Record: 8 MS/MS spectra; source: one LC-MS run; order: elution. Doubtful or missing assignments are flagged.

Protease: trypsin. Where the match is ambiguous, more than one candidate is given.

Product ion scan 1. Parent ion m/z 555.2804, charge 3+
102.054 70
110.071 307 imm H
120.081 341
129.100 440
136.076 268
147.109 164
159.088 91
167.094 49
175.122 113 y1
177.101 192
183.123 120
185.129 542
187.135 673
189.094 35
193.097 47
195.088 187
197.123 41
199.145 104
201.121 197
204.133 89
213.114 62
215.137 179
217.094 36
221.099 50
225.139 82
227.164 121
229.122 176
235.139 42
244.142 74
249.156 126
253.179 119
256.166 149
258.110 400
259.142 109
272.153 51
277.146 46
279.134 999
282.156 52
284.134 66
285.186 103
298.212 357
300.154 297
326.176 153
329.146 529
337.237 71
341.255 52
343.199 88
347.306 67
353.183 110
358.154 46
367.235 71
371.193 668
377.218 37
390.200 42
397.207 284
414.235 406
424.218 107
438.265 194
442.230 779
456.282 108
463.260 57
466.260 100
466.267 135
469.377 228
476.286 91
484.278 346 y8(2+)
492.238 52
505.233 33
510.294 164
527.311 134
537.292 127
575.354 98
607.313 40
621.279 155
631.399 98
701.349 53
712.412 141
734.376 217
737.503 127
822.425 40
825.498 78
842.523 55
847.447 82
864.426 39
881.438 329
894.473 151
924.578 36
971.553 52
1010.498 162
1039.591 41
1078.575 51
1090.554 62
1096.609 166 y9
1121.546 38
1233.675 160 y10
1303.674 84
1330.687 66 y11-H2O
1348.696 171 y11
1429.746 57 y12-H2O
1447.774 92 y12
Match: SQ[Deamidated]VDHETAKQHARR (prob. 25%)
Measured neutral mass: 1662.819 Da

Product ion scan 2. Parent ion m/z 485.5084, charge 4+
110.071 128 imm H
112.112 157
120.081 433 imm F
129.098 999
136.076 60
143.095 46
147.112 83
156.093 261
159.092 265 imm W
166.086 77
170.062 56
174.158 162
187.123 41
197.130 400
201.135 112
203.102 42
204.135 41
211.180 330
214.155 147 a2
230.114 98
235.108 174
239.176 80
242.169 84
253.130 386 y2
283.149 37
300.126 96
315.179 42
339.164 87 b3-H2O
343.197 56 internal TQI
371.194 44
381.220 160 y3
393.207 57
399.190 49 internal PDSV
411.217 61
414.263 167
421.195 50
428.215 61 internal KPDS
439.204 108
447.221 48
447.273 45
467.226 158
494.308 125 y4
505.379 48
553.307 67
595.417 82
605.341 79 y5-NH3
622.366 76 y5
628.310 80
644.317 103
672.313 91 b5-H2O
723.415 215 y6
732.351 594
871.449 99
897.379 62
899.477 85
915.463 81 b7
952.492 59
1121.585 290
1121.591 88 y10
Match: QIDFWKPDSVTQIKPH (prob. 90%)
PTMs: none; Measured neutral mass: 1938.004 Da; Stretches of unproven order: Q1-K6, D8-V10, P15-H16

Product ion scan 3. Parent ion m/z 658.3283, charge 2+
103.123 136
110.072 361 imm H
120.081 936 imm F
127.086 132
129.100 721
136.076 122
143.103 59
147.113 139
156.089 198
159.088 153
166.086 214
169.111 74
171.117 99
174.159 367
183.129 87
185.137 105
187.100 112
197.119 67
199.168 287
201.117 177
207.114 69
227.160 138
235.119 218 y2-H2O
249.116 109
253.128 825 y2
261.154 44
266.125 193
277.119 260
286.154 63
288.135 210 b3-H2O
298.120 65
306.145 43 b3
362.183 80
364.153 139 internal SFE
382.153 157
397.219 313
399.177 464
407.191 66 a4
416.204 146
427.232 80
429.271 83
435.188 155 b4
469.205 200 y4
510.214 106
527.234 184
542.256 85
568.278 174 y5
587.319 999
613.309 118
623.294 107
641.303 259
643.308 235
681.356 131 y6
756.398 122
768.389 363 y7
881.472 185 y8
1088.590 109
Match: ASFEISLVSEPH (prob. 99%)
PTMs: none; Measured neutral mass: 1314.642 Da; Stretches of unproven order: A1-F3, S9-E10, P11-H12

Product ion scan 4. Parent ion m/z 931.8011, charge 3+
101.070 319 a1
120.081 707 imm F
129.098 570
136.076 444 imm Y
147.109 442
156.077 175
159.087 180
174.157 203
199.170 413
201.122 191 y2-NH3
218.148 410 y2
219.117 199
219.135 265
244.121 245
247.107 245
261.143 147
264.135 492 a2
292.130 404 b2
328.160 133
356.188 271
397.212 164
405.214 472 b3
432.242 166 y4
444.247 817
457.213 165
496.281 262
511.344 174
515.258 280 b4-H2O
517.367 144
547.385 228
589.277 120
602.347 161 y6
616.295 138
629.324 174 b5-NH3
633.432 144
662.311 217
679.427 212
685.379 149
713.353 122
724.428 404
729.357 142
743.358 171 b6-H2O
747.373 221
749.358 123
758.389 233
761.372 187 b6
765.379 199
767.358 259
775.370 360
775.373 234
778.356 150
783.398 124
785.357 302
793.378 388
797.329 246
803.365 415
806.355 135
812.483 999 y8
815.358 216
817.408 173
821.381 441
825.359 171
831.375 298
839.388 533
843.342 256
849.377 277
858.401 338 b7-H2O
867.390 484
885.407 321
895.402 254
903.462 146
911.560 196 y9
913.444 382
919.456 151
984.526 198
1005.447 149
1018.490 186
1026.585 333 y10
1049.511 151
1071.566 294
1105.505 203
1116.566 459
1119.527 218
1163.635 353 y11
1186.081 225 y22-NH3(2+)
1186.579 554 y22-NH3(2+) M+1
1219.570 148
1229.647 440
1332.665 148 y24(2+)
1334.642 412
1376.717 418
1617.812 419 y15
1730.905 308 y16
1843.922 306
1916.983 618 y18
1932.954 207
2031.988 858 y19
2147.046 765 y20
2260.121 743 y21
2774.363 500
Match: QYLQLDN[Deamidated]GEIGSYFHDVPLGLDVAK selected as M+1 (prob. 60%) or QYLQLDNGEIGSYFHDVPLGLDVAK selected as M+2 (prob. 30%)
Measured neutral mass: 2792.381 Da (M+1 peak)

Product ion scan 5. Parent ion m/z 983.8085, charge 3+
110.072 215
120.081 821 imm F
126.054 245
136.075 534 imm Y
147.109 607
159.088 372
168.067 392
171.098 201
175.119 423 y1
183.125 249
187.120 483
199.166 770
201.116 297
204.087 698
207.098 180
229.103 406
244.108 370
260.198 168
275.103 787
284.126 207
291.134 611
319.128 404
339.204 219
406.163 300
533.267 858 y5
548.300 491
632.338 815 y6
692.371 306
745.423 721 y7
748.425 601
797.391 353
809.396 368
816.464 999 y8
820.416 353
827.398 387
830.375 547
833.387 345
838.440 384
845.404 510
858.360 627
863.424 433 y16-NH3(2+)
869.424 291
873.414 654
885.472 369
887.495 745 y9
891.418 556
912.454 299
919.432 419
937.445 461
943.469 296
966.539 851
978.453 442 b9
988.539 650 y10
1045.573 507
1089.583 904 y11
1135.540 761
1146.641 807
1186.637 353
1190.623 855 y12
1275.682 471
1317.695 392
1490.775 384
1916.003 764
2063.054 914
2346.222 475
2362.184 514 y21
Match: LSEGEADLYLDQYNFTTTAAIVGSVDR selected as M+1 (prob. 60%) or ISEGEADLYLDQYNFTTTAAIVGSVDR selected as M+1 (prob. 15%) or LSEGEADLYLDQYN[Deamidated]FTTTAAIVGSVDR (prob. 10%)
Measured neutral mass: 2948.404 Da (M+1 peak)

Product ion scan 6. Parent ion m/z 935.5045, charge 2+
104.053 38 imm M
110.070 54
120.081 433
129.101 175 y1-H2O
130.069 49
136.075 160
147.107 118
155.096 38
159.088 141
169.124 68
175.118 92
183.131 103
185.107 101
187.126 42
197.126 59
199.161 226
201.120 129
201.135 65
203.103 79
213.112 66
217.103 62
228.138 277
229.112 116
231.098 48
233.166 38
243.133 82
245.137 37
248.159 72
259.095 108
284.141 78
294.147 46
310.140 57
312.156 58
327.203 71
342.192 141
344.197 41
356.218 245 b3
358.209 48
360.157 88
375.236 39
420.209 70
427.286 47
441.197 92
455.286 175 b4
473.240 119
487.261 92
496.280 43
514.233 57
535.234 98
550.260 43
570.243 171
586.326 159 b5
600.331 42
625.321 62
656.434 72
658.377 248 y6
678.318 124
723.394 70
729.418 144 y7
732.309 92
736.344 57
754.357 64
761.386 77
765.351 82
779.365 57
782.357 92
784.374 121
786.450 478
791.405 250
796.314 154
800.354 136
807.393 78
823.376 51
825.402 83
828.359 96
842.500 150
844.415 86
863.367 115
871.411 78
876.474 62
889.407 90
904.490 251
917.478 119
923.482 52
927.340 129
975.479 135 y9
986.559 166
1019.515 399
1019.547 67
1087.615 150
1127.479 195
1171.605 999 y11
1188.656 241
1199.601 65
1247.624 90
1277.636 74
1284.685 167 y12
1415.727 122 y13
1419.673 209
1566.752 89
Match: LIEVMLPVMDAPSN[Deamidated]LVK (prob. 80%)
Measured neutral mass: 1868.994 Da

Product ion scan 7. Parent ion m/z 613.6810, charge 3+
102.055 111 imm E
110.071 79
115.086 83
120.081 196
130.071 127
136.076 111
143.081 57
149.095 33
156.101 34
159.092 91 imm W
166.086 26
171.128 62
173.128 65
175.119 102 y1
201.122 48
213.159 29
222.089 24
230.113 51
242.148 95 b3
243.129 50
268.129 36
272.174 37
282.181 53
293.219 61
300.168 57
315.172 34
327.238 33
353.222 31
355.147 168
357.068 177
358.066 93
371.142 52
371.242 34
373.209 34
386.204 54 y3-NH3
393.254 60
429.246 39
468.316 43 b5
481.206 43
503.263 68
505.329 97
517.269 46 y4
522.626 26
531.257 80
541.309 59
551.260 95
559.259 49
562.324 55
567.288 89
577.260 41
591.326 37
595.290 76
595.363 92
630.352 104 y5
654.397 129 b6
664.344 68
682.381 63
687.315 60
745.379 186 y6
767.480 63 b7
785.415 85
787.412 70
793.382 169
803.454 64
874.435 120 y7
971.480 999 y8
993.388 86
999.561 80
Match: LGALIWLVPEDINEVR selected as M+2 (prob. 99%)
PTMs: none; Measured neutral mass: 1838.021 Da (M+2 peak); Stretches of unproven order: L1-A3, N13-V15

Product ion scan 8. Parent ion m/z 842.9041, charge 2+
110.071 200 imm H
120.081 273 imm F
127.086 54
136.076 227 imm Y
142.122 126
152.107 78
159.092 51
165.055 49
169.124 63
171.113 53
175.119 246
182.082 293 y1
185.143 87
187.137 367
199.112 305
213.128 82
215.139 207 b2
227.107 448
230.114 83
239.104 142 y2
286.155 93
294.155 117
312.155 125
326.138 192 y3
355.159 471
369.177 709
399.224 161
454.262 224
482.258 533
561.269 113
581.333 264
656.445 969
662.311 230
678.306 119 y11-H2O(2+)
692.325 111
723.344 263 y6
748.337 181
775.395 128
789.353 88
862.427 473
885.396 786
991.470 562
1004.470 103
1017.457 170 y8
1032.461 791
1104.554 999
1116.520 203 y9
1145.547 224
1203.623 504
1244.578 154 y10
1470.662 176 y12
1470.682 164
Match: LTPEQVMYHFISGY (prob. 99%)
PTMs: none; Measured neutral mass: 1683.794 Da; Stretches of unproven order: L1-T2, P3-E4, M7-Y8, H9-I11